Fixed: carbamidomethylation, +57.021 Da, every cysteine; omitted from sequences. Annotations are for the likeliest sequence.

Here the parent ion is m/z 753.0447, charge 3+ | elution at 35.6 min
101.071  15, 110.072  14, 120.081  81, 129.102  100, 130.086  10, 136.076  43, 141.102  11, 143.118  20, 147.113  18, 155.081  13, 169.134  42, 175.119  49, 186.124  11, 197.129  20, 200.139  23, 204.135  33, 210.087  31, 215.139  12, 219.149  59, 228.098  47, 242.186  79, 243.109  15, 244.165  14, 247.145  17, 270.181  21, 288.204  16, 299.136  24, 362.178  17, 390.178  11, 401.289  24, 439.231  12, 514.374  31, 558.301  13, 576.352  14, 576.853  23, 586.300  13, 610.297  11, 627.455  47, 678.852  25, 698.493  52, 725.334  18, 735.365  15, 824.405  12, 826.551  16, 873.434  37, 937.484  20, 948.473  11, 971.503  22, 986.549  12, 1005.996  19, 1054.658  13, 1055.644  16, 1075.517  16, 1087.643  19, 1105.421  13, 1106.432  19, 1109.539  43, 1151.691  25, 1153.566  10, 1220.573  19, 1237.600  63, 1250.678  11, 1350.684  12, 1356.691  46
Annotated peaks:
120.081  imm F
219.149  a2
698.493  y6
175.119  y1
627.455  y5
514.374  y4
1151.691  y11
299.136  internal GSPG
401.289  y3
1106.432  b10
1005.996  y19²⁺
362.178  b3
247.145  b2
288.204  y2
826.551  y7
101.071  imm Q
110.072  imm H
576.352  y11²⁺
948.473  y18²⁺
Top hit: VFDN(+0.98)TCHSGSPGGNQALLLLR 75% / VFDNTCHSGSPGGNQALLLLR picked at isotope +1 10%
Protein: Leucine-rich PPR motif-containing protein, mitochondrial (LRPPRC, F6YN63); Protein positions: 109-129; Protein's organism: Equus caballus

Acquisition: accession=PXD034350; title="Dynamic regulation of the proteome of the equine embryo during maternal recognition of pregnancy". The biological source of the sample is Equus caballus. Sample conditions: material: embryo (conceptus). Proteolysis was carried out with trypsin. Fragmentation: HCD; instrument: Q Exactive HF.